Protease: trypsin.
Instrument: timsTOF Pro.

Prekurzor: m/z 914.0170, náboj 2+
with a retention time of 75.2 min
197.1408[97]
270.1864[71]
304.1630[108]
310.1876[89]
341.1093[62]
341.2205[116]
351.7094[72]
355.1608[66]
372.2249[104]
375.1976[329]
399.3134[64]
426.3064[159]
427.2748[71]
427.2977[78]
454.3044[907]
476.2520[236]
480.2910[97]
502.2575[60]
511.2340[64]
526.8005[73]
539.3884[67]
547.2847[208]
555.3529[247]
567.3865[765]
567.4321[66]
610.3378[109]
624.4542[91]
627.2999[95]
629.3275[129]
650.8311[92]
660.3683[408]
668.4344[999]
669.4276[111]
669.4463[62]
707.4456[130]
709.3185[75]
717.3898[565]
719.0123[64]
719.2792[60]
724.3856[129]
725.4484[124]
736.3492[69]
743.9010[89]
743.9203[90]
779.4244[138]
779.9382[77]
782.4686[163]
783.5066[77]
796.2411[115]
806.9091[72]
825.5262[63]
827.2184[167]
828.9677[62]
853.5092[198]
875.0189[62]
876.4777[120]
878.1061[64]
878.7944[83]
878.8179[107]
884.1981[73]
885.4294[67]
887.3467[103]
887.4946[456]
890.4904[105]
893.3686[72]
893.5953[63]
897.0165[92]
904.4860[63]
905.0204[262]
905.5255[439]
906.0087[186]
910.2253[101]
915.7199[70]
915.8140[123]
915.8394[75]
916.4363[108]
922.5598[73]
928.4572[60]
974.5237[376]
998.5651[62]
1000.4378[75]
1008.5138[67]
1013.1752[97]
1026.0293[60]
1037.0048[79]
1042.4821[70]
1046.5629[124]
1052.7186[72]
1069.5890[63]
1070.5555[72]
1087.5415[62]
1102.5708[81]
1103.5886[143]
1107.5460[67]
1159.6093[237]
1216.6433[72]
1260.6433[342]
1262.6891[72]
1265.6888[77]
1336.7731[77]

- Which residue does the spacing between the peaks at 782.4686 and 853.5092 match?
  Here the gap is 71.0406, a match for alanine (A) with its residue mass of 71.0371.

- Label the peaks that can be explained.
  270.1864 b3; 304.1630 y2; 341.2205 b4; 375.1976 y3; 426.3064 a5; 454.3044 b5; 476.2520 y4; 539.3884 a6; 547.2847 y5; 567.3865 b6; 660.3683 y6; 668.4344 b7; 707.4456 b8-H2O; 717.3898 y7; 725.4484 b8; 743.9203 y16^2; 779.4244 y17^2; 782.4686 b9; 828.9677 y18^2; 853.5092 b10; 887.4946 y9; 905.0204 parent-H2O^2; 905.5255 parent-H2O^2 13C; 974.5237 y10; 1102.5708 y12; 1159.6093 y13; 1260.6433 y14

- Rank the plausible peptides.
  GLVALITGGASGLGLATAER [0.99]

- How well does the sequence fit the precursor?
  Expected m/z 914.0204; deviation -3.7 ppm.

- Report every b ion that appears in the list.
  b3, b4, b5, b6, b7, b8, b9 and b10.

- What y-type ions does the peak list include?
  y2, y3, y4, y5, y6, y7, y9, y10, y12, y13, y14, y16, y17 and y18.